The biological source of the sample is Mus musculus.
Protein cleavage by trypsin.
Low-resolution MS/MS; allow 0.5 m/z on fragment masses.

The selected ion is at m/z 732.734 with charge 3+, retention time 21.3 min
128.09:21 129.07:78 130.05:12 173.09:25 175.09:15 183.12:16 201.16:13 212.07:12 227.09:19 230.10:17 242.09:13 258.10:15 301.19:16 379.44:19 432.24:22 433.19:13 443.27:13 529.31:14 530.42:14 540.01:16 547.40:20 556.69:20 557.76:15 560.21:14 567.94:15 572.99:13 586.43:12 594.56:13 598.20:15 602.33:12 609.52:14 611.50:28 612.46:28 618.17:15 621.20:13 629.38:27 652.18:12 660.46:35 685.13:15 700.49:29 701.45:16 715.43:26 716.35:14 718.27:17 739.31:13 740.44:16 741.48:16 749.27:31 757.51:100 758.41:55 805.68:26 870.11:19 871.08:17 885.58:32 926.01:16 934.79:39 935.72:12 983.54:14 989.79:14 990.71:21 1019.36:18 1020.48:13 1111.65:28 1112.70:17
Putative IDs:
  EEQEQKLLLLQEAQVAAQK | 0.40
Explained peaks:
  129.07 y1-18
  443.27 b7(2+)
  556.69 b9(2+)
  715.43 y7
  716.35 y7 isotope
  741.48 b12(2+)
  885.58 b7
  926.01 b16(2+)
  1111.65 b9
  1112.70 b9 isotope